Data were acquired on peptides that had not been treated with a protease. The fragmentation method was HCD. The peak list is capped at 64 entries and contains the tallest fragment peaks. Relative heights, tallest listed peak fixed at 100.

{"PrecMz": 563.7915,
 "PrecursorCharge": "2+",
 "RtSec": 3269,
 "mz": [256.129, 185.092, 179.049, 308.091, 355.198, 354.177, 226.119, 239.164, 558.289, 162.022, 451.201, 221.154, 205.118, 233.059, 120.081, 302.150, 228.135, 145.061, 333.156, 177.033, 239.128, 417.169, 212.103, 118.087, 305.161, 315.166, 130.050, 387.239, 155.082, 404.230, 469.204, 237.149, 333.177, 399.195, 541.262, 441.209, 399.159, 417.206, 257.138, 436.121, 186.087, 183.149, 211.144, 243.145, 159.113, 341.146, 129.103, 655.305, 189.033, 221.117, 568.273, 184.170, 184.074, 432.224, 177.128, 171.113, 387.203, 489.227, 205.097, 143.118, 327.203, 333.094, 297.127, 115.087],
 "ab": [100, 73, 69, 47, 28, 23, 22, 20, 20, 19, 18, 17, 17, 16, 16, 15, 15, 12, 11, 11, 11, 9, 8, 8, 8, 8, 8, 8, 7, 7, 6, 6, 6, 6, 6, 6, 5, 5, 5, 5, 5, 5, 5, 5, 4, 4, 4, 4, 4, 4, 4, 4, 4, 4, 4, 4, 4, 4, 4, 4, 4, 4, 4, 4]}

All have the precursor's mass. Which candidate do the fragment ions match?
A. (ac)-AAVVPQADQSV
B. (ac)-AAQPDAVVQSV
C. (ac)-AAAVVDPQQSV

The answer is (ac)-AAAVVDPQQSV, option C. b and y ions matched to peaks: 4 for A, 4 for B and 7 for C.

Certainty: 0.99
Ion assignments: 118.087 y1 | 205.118 y2 | 333.177 y3 | 558.289 y5 | 185.092 b2 | 256.129 b3 | 355.198 b4 | 315.166 y3-H2O | 541.262 y5-NH3 | 655.305 y6-H2O | 228.135 a3 | 327.203 a4 | 341.146 internal-DPQ | 354.177 internal-PQQ | 441.209 internal-PQQS | 469.204 internal-DPQQ